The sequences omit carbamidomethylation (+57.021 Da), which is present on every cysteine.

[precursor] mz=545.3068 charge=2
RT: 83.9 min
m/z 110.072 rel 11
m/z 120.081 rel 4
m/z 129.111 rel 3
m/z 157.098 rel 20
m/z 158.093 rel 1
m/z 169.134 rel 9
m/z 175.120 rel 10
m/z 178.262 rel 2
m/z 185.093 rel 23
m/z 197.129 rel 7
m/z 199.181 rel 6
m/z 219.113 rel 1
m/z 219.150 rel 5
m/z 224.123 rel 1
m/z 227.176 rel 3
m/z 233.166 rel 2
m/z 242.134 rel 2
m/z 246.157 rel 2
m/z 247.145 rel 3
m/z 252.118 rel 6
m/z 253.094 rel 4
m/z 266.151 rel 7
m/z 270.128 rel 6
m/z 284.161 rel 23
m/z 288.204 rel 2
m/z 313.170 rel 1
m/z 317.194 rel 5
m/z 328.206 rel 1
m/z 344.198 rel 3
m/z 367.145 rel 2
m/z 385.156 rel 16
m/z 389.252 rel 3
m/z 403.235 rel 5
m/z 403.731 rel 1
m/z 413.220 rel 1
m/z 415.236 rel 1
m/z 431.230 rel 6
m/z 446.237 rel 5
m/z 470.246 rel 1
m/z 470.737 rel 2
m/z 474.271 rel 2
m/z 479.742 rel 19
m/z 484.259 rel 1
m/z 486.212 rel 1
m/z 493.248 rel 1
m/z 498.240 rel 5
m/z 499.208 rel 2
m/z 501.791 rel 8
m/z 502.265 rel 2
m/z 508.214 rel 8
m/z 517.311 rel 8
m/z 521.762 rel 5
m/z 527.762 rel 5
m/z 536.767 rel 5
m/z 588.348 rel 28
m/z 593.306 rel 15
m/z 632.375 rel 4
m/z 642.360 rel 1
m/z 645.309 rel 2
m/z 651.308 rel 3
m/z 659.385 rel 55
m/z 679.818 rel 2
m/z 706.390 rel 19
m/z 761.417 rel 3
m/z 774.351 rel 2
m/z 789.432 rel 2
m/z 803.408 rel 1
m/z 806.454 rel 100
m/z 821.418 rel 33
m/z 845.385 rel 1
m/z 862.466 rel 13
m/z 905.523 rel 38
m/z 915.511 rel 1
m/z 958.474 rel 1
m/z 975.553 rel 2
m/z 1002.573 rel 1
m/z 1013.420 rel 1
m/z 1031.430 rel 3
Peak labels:
175.120,y1
288.204,y2
389.252,y3
517.311,y4
588.348,y5
659.385,y6
806.454,y7
403.731,y7²⁺
905.523,y8
1002.573,y9
501.791,y9²⁺
185.093,b2
284.161,b3
431.230,b4
502.265,b5
158.093,y1-NH3
642.360,y6-NH3
789.432,y7-NH3
266.151,b3-H2O
413.220,b4-H2O
484.259,b5-H2O
157.098,a2
403.235,a4
474.271,a5
169.134,int. PV-CO
197.129,int. PV
219.113,int. FA
219.150,int. VF-CO
247.145,int. VF
344.198,int. PVF
415.236,int. PVFA
120.081,imm. F
Possible sequences:
- SPVFAAQTLR | confident, 99%
PTMs: none | Monoisotopic mass: 1088.5978 Da | Error: +1.1 ppm | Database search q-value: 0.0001 | Protein match: tRNA (cytidine/uridine-2'-O-)-methyltransferase TrmJ (trmJ, Q2K7U1) | Neutral mass: 1088.599 Da

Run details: Derived from Rhizobium etli CFN 42. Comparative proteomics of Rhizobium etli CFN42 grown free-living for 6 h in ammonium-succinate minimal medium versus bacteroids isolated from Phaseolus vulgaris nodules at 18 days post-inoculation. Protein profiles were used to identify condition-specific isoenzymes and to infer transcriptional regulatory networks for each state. Recorded for this sample: strain: CFN42; material: free-living cells; setting: free-living culture; time: 6 h growth; medium: minimal medium with ammonium chloride and succinate. The protein sample was treated with trypsin for digestion. Spectra were acquired by HCD fragmentation; the instrument was LTQ.